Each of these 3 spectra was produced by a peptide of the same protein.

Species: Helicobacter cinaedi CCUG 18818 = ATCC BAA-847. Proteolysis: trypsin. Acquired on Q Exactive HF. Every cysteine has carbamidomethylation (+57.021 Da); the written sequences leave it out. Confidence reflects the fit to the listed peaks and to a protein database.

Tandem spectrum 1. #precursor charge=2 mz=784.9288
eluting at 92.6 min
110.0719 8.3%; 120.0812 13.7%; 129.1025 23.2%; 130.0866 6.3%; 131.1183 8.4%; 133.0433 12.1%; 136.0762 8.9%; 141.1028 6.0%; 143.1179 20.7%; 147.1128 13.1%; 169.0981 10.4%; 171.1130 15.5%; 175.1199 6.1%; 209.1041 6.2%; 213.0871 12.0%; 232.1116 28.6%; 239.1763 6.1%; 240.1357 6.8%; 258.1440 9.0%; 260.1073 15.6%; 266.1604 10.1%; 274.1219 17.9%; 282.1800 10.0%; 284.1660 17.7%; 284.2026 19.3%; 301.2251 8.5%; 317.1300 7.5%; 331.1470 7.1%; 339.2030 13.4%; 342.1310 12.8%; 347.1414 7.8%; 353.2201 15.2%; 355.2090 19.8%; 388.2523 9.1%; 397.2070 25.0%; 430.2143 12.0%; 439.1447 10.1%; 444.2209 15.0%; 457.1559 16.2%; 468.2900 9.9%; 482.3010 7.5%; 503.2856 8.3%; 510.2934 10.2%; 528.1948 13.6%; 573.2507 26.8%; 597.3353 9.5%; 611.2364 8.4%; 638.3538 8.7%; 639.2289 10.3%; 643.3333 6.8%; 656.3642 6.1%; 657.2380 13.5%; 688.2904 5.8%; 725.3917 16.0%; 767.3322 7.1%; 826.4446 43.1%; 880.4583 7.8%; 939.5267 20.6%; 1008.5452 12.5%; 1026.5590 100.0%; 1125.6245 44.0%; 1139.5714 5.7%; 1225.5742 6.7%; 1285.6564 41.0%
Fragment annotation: 110.07 -> imm. H; 129.10 -> y1-H2O; 130.09 -> y1-NH3; 133.04 -> imm. C(cam); 143.12 -> a2; 147.11 -> y1; 171.11 -> b2; 209.10 -> int. AH; 232.11 -> int. CV-CO; 260.11 -> int. CV; 266.16 -> y2-H2O; 274.12 -> int. IC; 347.14 -> int. CVS; 355.21 -> y3; 468.29 -> y4; 597.34 -> y5; 643.33 -> y11++; 725.39 -> y6; 826.44 -> y7; 939.53 -> y8; 1008.55 -> y9-H2O; 1026.56 -> y9; 1125.62 -> y10
Plausible peptides:
1. GLICVSITQELAHK, very high

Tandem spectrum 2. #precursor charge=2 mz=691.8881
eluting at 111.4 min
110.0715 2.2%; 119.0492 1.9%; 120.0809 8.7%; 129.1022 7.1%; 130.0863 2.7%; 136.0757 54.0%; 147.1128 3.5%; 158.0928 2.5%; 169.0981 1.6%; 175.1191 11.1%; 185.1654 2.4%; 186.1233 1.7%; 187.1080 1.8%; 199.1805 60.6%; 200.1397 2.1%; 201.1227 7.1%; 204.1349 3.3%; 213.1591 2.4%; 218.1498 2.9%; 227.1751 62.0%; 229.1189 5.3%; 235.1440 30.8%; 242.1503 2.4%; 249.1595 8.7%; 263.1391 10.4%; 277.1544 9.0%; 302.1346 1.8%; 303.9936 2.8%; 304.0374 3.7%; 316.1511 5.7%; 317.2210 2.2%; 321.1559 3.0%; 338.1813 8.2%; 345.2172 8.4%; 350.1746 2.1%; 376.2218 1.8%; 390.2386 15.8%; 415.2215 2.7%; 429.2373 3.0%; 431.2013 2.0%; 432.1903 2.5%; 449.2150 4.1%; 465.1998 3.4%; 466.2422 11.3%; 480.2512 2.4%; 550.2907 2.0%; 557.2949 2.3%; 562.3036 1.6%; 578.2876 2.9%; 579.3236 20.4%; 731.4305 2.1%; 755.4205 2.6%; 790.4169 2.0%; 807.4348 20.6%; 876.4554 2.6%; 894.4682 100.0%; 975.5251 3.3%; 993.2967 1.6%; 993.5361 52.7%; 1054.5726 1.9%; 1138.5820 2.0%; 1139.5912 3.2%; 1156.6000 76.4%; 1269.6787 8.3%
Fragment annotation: 136.08 -> imm. Y; 158.09 -> y1-NH3; 169.10 -> int. VS-H2O; 175.12 -> y1; 187.11 -> int. VS; 199.18 -> a2; 201.12 -> int. DI-CO; 227.18 -> b2; 229.12 -> int. DI; 235.14 -> int. YV-CO; 242.15 -> int. IQ; 249.16 -> int. LY-CO; 263.14 -> int. YV; 277.15 -> int. LY; 302.13 -> int. VSD; 316.15 -> int. SDI; 321.16 -> y2-NH3; 338.18 -> y2; 376.22 -> int. LYV; 390.24 -> b3; 415.22 -> int. VSDI; 429.24 -> int. SDII; 449.22 -> y3-NH3; 465.20 -> int. YVSD; 466.24 -> y3; 562.30 -> y4-NH3; 579.32 -> y4; 807.43 -> y6; 876.46 -> y7-H2O; 894.47 -> y7; 975.53 -> y8-H2O; 993.54 -> y8; 1138.58 -> y9-H2O; 1156.60 -> y9; 1269.68 -> y10
Plausible peptides:
1. ILYVSDIIQYR, very high

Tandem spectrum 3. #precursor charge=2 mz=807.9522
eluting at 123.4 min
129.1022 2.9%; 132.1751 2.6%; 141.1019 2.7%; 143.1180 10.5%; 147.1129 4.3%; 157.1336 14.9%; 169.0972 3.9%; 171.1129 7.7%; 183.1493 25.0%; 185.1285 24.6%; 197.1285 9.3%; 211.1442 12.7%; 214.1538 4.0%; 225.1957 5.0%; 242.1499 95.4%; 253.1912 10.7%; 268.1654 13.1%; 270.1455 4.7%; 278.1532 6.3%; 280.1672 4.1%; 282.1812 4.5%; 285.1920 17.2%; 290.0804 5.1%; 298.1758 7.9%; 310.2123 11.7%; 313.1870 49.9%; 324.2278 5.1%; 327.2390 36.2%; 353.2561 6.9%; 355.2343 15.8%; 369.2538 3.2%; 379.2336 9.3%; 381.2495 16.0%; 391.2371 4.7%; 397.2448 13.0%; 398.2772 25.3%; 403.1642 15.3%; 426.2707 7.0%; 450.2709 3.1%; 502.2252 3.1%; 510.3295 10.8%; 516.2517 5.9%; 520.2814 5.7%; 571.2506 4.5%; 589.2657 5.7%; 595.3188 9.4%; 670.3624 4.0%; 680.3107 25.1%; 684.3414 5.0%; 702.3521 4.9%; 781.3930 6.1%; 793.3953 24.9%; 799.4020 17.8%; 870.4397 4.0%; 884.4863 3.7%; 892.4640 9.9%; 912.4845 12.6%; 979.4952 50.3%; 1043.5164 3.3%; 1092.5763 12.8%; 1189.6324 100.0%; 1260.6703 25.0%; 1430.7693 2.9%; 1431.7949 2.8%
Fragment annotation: 129.10 -> y1-H2O; 141.10 -> int. AP-CO; 143.12 -> int. GL-CO; 147.11 -> y1; 157.13 -> a2; 169.10 -> int. AP; 171.11 -> int. GL; 183.15 -> int. PI-CO; 185.13 -> b2; 211.14 -> int. PI; 214.15 -> a3; 242.15 -> b3; 278.15 -> y2; 280.17 -> int. PIS-H2O; 282.18 -> int. LAP; 290.08 -> int. CE; 298.18 -> int. PIS; 313.19 -> int. AGLA; 327.24 -> a4; 355.23 -> b4; 391.24 -> y3; 397.24 -> int. PISV; 398.28 -> a5; 403.16 -> int. ICE; 426.27 -> b5; 510.33 -> int. PISVI; 516.25 -> int. ICEI; 520.28 -> y4; 595.32 -> y10++; 670.36 -> int. PISVIC; 680.31 -> y5; 793.40 -> y6; 892.46 -> y7; 979.50 -> y8; 1092.58 -> y9; 1189.63 -> y10; 1260.67 -> y11; 1430.77 -> y13
Plausible peptides:
1. LAGLAPISVICEIMK, very high

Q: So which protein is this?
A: 3,4-dihydroxy-2-butanone 4-phosphate synthase (ribB, A0AAI8MLT9).

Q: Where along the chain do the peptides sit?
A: GLICVSITQELAHK (54-67), LAGLAPISVICEIMK (152-166), ILYVSDIIQYR (190-200).

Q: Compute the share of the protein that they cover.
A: Coverage = 40/351 residues = 11%.